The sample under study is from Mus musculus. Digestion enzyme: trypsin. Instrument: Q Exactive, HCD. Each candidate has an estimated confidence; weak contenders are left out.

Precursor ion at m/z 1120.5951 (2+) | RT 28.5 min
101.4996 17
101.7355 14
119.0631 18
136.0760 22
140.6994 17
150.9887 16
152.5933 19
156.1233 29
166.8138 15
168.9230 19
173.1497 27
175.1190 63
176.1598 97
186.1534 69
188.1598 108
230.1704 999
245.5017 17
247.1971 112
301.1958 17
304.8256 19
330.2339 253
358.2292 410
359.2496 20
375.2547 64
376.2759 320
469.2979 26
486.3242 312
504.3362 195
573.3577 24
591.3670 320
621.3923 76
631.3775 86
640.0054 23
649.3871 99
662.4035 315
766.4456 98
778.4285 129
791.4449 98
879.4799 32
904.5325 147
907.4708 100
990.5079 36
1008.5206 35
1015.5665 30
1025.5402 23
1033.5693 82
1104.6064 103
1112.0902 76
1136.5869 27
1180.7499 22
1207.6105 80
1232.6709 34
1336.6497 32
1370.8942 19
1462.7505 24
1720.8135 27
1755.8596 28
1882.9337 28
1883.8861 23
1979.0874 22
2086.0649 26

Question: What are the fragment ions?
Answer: 376.28 [y_1]; 504.34 [y_2]; 591.37 [y_3]; 662.40 [y_4]; 791.44 [y_5]; 904.53 [y_6]; 1033.57 [y_7]; 1104.61 [y_8]; 1232.67 [y_9]; 1462.75 [y_11]; 486.32 [b_2]; 649.39 [b_3]; 778.43 [b_4]; 907.47 [b_5]; 1008.52 [b_6]; 1136.59 [b_7]; 1207.61 [b_8]; 1336.65 [b_9]; 359.25 [y_1-NH3]; 573.36 [y_3-H2O]; 1015.57 [y_7-H2O]; 469.30 [b_2-NH3]; 631.38 [b_3-H2O]; 990.51 [b_6-H2O]; 621.39 [a_3]; 879.48 [a_5]; 1112.09 [precursor-NH3 2+]; 136.08 [immonium Y]; 230.17 [whole tag]

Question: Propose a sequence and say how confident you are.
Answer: QK(tmt)YEETQAELEASQK(tmt), 0.98

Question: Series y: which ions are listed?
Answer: y1, y2, y3, y4, y5, y6, y7, y8, y9 and y11.

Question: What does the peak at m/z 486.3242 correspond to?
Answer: The peak at m/z 486.3242 is assigned to b_2, which represents the first 2 residues (QK), charge 1+.

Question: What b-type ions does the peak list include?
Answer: b2, b3, b4, b5, b6, b7, b8 and b9.